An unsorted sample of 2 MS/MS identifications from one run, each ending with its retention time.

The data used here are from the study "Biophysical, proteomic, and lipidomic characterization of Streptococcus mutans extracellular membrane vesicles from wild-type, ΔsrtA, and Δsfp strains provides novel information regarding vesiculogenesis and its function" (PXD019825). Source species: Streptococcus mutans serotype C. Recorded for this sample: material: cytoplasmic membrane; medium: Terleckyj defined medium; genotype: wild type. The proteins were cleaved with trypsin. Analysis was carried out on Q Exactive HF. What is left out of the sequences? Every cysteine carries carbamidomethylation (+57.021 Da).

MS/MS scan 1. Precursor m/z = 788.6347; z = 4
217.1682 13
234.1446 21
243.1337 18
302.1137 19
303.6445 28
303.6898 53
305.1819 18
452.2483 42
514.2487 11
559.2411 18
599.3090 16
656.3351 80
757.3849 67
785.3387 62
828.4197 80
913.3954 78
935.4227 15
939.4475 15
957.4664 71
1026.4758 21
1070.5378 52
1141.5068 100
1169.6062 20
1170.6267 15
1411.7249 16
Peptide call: SAERDPEQIDWAADGVEIVLEATGFFASK
Estimated probability: 0.99
Explained peaks:
217.1682 13 unassigned
234.1446 21 y2
243.1337 18 internal EI
302.1137 19 internal DW
303.6445 28 unassigned
303.6898 53 unassigned
305.1819 18 y3
452.2483 42 y4
514.2487 11 unassigned
559.2411 18 b5
599.3090 16 y5
656.3351 80 y6
757.3849 67 y7
785.3387 62 b7
828.4197 80 y8
913.3954 78 b8
935.4227 15 b17 2+
939.4475 15 y9-H2O
957.4664 71 y9
1026.4758 21 b9
1070.5378 52 y10
1141.5068 100 b10
1169.6062 20 y11
1170.6267 15 unassigned
1411.7249 16 y13
Recorded at 164.3 min

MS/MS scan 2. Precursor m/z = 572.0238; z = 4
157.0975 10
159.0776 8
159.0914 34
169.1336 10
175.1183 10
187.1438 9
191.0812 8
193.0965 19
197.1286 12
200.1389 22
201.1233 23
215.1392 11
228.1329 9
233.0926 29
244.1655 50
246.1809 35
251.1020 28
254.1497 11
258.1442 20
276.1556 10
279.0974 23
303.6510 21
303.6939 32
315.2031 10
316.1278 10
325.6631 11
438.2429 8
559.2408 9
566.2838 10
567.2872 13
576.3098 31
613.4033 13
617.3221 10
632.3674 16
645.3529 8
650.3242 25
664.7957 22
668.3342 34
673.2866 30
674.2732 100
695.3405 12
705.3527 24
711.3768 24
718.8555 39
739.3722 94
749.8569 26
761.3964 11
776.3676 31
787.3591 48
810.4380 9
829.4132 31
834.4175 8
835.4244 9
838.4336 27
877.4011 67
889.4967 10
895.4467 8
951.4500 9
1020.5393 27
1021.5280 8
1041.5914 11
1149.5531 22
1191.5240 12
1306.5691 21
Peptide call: TREGN(+0.98)DLYWEMKESGVIEK
Estimated probability: 0.95
Explained peaks:
157.0975 10 unassigned
159.0776 8 unassigned
159.0914 34 immonium W
169.1336 10 unassigned
175.1183 10 unassigned
187.1438 9 unassigned
191.0812 8 unassigned
193.0965 19 unassigned
197.1286 12 unassigned
200.1389 22 unassigned
201.1233 23 unassigned
215.1392 11 unassigned
228.1329 9 unassigned
233.0926 29 unassigned
244.1655 50 unassigned
246.1809 35 unassigned
251.1020 28 unassigned
254.1497 11 unassigned
258.1442 20 y2-H2O
276.1556 10 y2
279.0974 23 unassigned
303.6510 21 unassigned
303.6939 32 unassigned
315.2031 10 unassigned
316.1278 10 unassigned
325.6631 11 unassigned
438.2429 8 unassigned
559.2408 9 b5
566.2838 10 y10-H2O 2+
567.2872 13 unassigned
576.3098 31 unassigned
613.4033 13 unassigned
617.3221 10 unassigned
632.3674 16 y6
645.3529 8 unassigned
650.3242 25 unassigned
664.7957 22 unassigned
668.3342 34 y11 2+
673.2866 30 unassigned
674.2732 100 b6
695.3405 12 unassigned
705.3527 24 unassigned
711.3768 24 unassigned
718.8555 39 unassigned
739.3722 94 unassigned
749.8569 26 y12 2+
761.3964 11 y7
776.3676 31 unassigned
787.3591 48 b7
810.4380 9 unassigned
829.4132 31 unassigned
834.4175 8 unassigned
835.4244 9 unassigned
838.4336 27 unassigned
877.4011 67 unassigned
889.4967 10 y8
895.4467 8 unassigned
951.4500 9 unassigned
1020.5393 27 y9
1021.5280 8 unassigned
1041.5914 11 unassigned
1149.5531 22 unassigned
1191.5240 12 unassigned
1306.5691 21 unassigned
Recorded at 63.7 min